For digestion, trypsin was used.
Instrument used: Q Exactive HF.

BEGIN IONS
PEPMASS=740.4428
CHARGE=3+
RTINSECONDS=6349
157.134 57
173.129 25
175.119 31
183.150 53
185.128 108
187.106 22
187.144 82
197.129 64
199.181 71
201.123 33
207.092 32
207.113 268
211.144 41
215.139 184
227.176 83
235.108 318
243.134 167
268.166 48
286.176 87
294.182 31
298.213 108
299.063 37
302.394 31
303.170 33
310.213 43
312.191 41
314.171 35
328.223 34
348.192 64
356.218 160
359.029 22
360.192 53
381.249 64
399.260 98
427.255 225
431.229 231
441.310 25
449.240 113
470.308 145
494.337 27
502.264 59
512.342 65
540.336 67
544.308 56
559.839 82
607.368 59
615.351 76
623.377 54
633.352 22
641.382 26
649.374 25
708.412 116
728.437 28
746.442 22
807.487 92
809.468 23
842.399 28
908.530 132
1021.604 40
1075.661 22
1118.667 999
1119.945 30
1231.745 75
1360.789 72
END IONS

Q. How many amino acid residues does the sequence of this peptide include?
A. Length: 20 residues.

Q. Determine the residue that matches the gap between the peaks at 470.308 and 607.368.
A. Measured gap 137.060 versus residue mass 137.059: a match to histidine (H).

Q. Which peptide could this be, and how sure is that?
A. {"AYITIALLEIPLTVTHPVVR": 0.99}

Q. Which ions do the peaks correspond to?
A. 157.134 [internal IA-CO] | 173.129 [internal TV-CO] | 175.119 [y_1+] | 183.150 [internal IP-CO] | 185.128 [internal IA] | 187.144 [internal IT-CO] | 197.129 [internal PV] | 199.181 [internal LL-CO] | 201.123 [internal TV] | 207.113 [a_2+] | 211.144 [internal IP] | 215.139 [internal IT] | 227.176 [internal LL] | 235.108 [b_2+] | 243.134 [internal LE] | 268.166 [internal TIA-H2O] | 286.176 [internal TIA] | 294.182 [internal PLT-H2O] | 298.213 [internal IAL] | 310.213 [internal ITI-H2O] | 312.191 [internal PLT] | 328.223 [internal ITI] | 348.192 [b_3+] | 356.218 [internal LLE] | 399.260 [internal ITIA] | 427.255 [internal ALLE] | 431.229 [b_4-H2O+] | 449.240 [b_4+] | 470.308 [y_4+] | 544.308 [b_5-H2O+] | 559.839 [y_10++] | 607.368 [y_5+] | 615.351 [b_6-H2O+] | 633.352 [b_6+] | 708.412 [y_6+] | 728.437 [b_7-H2O+] | 746.442 [b_7+] | 807.487 [y_7+] | 908.530 [y_8+] | 1021.604 [y_9+] | 1118.667 [y_10+] | 1231.745 [y_11+] | 1360.789 [y_12+]

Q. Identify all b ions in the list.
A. b2, b3, b4, b6 and b7.